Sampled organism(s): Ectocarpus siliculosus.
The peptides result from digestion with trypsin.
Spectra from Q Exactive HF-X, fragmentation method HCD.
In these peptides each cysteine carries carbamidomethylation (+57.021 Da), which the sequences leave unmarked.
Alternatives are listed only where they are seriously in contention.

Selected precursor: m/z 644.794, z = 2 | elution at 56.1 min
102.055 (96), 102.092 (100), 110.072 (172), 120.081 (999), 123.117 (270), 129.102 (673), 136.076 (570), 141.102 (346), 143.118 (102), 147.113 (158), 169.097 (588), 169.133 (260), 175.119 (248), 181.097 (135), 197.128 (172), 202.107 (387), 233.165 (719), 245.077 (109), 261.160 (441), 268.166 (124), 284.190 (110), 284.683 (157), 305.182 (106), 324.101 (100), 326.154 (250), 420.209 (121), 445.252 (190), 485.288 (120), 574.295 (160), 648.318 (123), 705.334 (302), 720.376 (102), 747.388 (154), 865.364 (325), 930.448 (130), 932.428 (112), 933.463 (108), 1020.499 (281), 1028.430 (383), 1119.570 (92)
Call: FLYCMEGVNR
ID confidence: almost certain
Formula: C56H85N15O16S2
Monoisotopic mass: 1287.5740 Da
Explained intensity: 45%
Bond coverage: 6 of 9
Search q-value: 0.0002
From protein: Ribulose bisphosphate carboxylase large chain (rbcL, P24313)
Protein positions: 222-231
Taxon: Ectocarpus siliculosus
Order not fixed by the main ion series: F1-L2, G7-N9
Marked peaks:
102.055 Imm-E
120.081 Imm-F
136.076 Imm-Y
175.119 y1
233.165 a2
261.160 b2
324.101 internal YC
445.252 y4
574.295 y5
705.334 y6
865.364 y7
1028.430 y8